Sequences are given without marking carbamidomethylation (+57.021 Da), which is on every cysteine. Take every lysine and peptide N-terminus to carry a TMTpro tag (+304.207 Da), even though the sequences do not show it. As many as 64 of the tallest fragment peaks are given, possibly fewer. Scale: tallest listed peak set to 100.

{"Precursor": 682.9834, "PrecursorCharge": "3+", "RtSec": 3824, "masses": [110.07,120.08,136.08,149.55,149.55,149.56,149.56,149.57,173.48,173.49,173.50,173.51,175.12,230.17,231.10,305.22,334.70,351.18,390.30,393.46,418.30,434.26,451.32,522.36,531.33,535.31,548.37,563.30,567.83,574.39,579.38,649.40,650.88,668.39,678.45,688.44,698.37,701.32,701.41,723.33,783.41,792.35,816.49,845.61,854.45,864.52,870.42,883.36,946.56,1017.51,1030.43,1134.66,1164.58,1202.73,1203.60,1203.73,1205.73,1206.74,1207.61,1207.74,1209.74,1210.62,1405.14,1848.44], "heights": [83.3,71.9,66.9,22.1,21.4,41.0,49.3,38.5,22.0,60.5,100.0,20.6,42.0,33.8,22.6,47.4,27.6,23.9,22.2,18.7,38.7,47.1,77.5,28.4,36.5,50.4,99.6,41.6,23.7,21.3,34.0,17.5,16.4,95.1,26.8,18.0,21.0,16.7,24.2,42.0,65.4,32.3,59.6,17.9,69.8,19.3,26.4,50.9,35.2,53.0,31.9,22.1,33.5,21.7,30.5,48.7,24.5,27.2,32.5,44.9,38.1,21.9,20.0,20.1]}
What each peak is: y1 +R 175.12, y5 531.33, y6 +H 668.39, y6 2+ 334.70, y7 +D 783.41, y8 +A 854.45, y9 +Y 1017.51, y10 +F 1164.58, b1 +E 434.26, b2 +E 563.30, b3 +C 723.33, b4 +C 883.36, b5 +F 1030.43, a2 535.31, immonium H 110.07, immonium F 120.08, immonium Y 136.08, tag ion 305.22
Shortlist:
#1 EECCFYADHTGVVR (0.99)
Modifications: only the fixed ones
Molecular formula: C81[13C]7H132N22[15N]2O28S2
Intensity explained: 39%
Cleavages seen: 10 of 13
Neutral mass: 2045.928 Da

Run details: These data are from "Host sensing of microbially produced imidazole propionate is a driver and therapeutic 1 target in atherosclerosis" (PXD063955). The biological source of the sample is Mus musculus. Proteins were proteolysed with trypsin. Note that the data were acquired on Orbitrap Fusion with HCD fragmentation.